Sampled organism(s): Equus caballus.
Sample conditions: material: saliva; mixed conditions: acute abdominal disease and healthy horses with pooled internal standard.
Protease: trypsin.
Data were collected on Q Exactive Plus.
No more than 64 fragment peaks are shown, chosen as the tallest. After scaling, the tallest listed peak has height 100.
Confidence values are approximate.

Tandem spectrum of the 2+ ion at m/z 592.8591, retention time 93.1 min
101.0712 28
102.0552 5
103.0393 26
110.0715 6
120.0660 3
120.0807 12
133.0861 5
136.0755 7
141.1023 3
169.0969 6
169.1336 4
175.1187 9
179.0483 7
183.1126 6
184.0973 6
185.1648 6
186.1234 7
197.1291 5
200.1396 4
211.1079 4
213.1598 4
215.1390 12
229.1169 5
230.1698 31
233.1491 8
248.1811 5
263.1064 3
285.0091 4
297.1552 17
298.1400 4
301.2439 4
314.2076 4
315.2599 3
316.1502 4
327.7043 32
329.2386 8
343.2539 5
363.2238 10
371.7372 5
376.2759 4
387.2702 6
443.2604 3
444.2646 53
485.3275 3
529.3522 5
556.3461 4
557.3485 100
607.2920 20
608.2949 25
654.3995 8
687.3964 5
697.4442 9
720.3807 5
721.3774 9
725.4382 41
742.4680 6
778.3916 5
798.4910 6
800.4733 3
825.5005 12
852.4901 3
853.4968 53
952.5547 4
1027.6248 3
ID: [+229.1629]-VDLPAQVLT
Probability: 0.99
Modified residues: a TMT 6/10/11-plex tag on the N-terminus
Elemental formula: C51[13C]4H94N11[15N]O16
Bonds covered: 8 of 8
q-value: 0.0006
Taxon: Equus caballus
Measured neutral mass: 1183.704 Da
Termini: one end was not made by the enzyme
Peak identities:
101.0712,immonium Q
102.0552,y1-H2O
120.0660,y1
141.1023,int. PA-CO
169.0969,int. PA
185.1648,int. VL-CO
213.1598,int. VL
215.1390,y2-H2O
229.1169,int. DL
230.1698,whole tag
233.1491,y2
297.1552,int. PAQ
301.2439,a1
314.2076,y3-H2O
329.2386,b1
444.2646,b2
529.3522,a3
557.3485,b3
654.3995,b4
697.4442,a5
725.4382,b5
825.5005,a6
853.4968,b6